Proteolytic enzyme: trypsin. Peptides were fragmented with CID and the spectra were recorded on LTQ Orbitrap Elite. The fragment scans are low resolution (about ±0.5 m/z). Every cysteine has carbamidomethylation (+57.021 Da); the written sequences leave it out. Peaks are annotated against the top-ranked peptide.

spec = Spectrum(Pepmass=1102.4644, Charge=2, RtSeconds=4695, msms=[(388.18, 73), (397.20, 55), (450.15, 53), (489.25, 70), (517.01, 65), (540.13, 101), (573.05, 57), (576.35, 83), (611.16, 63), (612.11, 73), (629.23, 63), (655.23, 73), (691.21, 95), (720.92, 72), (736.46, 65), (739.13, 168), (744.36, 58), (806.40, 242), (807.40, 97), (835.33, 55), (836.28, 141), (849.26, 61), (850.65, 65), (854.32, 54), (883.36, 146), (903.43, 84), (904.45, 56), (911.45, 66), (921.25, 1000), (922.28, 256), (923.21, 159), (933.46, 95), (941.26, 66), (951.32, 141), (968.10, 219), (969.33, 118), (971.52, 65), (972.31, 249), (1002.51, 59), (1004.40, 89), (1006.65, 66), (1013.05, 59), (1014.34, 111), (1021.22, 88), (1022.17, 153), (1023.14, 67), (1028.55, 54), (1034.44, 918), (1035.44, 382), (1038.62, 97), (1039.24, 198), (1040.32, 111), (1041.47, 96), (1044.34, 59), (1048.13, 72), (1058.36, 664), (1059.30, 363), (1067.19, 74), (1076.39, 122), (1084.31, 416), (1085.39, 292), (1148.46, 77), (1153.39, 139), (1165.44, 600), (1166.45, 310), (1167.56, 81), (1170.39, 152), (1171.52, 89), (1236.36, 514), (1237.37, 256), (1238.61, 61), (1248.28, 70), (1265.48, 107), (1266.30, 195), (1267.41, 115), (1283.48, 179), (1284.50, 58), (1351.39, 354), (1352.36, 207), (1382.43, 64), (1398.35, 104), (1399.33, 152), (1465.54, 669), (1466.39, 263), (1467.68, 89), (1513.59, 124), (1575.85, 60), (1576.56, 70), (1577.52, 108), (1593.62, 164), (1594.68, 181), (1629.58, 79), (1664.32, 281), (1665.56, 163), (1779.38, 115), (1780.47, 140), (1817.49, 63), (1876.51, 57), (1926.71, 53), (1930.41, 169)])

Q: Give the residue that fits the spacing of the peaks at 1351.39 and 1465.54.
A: For a gap of 114.15, the match is asparagine (N), with residue mass 114.04.

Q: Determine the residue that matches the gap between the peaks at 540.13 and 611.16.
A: Here the gap is 71.03, a match for alanine (A) with its residue mass of 71.04.

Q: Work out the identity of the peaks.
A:
y3 +LQK: 388.18
y4 +T: 489.25
y5 +S: 576.35
y6 +D: 691.21
y7 +D: 806.40
y8 +D: 921.25
y9 +L: 1034.44
y10 +M: 1165.44
y11 +A: 1236.36
y12 +D: 1351.39
y13 +N: 1465.54
y14 +Q: 1593.62
b4: 540.13
b5 +A: 611.16
b6 +Q: 739.13
b8 +ND: 968.10
b9 +A: 1039.24
b10 +M: 1170.39
b11 +L: 1283.48
b12 +D: 1398.35
b13 +D: 1513.59
y10-NH3: 1148.46
y14-NH3: 1576.56
b7-H2O: 835.33
b7-NH3: 836.28
b8-NH3: 951.32
b9-H2O: 1021.22
b9-NH3: 1022.17
b10-NH3: 1153.39
b11-H2O: 1265.48
b11-NH3: 1266.30
a3: 397.20
y7 13C: 807.40
y8 13C: 922.28
b9-NH3 13C: 1023.14
y9 13C: 1035.44
b9 13C: 1040.32
y10 13C: 1166.45
b10 13C: 1171.52
y11 13C: 1237.37
b11-NH3 13C: 1267.41
b11 13C: 1284.50
y12 13C: 1352.36
y13 13C: 1466.39
y14 13C: 1594.68

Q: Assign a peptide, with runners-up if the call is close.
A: TCYDAQNDAMLDDDSTLQK (prob. 0.99)

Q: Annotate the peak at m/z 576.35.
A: The signal at m/z 576.35 is annotated y5: the last 5 residues (STLQK), charge 1+.

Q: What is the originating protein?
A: RecBCD enzyme subunit RecC (recC, P07648), residues 1048 to 1066.